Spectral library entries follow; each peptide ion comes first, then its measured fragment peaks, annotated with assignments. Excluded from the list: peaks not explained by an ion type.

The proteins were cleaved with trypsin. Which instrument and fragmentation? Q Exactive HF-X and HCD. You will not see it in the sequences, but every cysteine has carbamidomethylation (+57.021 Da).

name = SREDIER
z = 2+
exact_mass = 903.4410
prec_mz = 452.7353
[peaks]
mz:102.057; i:51; ann:imm. E
mz:112.088; i:14; ann:imm. R-NH3
mz:158.095; i:20; ann:y1-NH3+
mz:175.121; i:100; ann:y1+
mz:227.117; i:28; ann:b2-NH3+
mz:244.143; i:11; ann:b2+
mz:304.167; i:13; ann:y2+
mz:400.706; i:10; ann:y6-NH3++
mz:409.214; i:10; ann:y6++
mz:417.251; i:54; ann:y3+
mz:443.732; i:11; ann:p-H2O++
mz:444.223; i:25; ann:p-NH3++
mz:488.217; i:49; ann:b4+
mz:532.281; i:12; ann:y4+
mz:601.302; i:26; ann:b5+
mz:661.326; i:37; ann:y5+
mz:702.351; i:13; ann:a6+
mz:730.350; i:45; ann:b6+
Assignment confidence: high

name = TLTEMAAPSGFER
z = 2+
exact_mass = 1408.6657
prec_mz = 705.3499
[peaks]
mz:175.121; i:21; ann:y1+
mz:187.147; i:58; ann:a2+
mz:203.106; i:6; ann:internal-TE-CO
mz:213.090; i:7; ann:internal-TE-H2O
mz:215.142; i:40; ann:b2+
mz:231.101; i:22; ann:internal-TE
mz:298.180; i:10; ann:b3-H2O+
mz:313.157; i:4; ann:internal-APSG
mz:316.191; i:11; ann:b3+
mz:362.141; i:10; ann:internal-TEM
mz:427.225; i:14; ann:b4-H2O+
mz:433.183; i:5; ann:internal-TEMA
mz:445.238; i:8; ann:b4+
mz:558.264; i:6; ann:b5-H2O+
mz:595.289; i:4; ann:y5+
mz:629.303; i:8; ann:b6-H2O+
mz:675.321; i:4; ann:y6-NH3+
mz:692.346; i:100; ann:y6+
mz:696.344; i:4; ann:p-H2O++
mz:700.341; i:5; ann:b7-H2O+
mz:763.383; i:56; ann:y7+
mz:834.421; i:64; ann:y8+
mz:965.464; i:40; ann:y9+
mz:1094.509; i:19; ann:y10+
mz:1195.557; i:28; ann:y11+
Assignment confidence: high